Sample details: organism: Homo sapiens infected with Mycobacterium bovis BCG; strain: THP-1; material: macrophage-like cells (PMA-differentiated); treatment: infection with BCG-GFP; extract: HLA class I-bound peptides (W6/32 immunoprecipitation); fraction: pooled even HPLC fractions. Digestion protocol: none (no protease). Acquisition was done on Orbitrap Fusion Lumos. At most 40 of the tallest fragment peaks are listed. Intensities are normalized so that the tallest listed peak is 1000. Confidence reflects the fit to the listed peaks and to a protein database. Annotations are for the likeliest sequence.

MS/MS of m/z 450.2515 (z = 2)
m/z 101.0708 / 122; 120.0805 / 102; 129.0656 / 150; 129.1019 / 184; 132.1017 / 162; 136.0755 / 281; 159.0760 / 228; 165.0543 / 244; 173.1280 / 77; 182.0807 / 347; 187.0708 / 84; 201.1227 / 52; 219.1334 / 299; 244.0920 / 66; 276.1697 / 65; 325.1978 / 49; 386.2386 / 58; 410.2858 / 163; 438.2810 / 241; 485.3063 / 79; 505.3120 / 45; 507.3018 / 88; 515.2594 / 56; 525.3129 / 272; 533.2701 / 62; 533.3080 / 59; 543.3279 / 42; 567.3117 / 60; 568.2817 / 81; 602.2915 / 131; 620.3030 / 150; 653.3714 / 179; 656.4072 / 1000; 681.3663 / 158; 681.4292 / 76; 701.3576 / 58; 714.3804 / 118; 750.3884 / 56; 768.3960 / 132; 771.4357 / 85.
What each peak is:
132.1017: y1 +L
219.1334: y2 +S
656.4072: y6
771.4357: y7 +D
129.0656: b2 +GA
244.0920: b3 +D
568.2817: b6 +PRA
681.3663: b7 +I
768.3960: b8 +S
201.1227: y2-H2O
750.3884: b8-H2O
101.0708: a2
653.3714: a7
325.1978: PRA internal
438.2810: PRAI internal
525.3129: PRAIS internal
Assignment: GADPRAISL
Assignment confidence: confident
Formula: C38H66N12O13; Precursor error: +1.4 ppm; Explained intensity: 52%; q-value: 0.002; Precursor neutral mass: 898.488 Da; Order taken from the database: G1-A2, P4-A6